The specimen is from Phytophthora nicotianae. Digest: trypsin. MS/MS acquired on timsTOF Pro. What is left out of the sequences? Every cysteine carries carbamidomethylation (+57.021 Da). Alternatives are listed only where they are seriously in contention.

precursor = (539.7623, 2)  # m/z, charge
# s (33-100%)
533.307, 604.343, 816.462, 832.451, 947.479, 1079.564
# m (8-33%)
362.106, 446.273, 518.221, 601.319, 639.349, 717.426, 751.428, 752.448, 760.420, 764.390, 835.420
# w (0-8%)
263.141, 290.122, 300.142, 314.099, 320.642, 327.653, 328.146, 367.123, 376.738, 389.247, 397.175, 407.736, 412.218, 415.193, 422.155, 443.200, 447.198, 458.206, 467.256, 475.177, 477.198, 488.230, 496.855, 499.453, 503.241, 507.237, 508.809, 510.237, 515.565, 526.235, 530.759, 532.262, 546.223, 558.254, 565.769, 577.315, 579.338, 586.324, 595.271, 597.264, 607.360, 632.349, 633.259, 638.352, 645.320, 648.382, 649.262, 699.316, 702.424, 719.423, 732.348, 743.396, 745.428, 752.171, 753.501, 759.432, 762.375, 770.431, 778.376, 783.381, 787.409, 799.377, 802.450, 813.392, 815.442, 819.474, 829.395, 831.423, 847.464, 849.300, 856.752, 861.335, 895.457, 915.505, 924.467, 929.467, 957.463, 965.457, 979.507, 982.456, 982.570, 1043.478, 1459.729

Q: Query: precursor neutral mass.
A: In daltons, 1077.510, from (m/z − 1.00728) × 2.

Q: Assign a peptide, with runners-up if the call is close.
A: MDDLASGLTR - 0.99

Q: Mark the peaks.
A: 389.247: y3+, 446.273: y4+, 533.307: y5+, 604.343: y6+, 717.426: y7+, 832.451: y8+, 947.479: y9+, 362.106: b3+, 546.223: b5+, 633.259: b6+, 586.324: y6-H2O+, 929.467: y9-H2O+, 530.759: p-H2O++

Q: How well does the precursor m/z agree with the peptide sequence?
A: The calculated m/z is 539.7635, so the error is -2.2 ppm.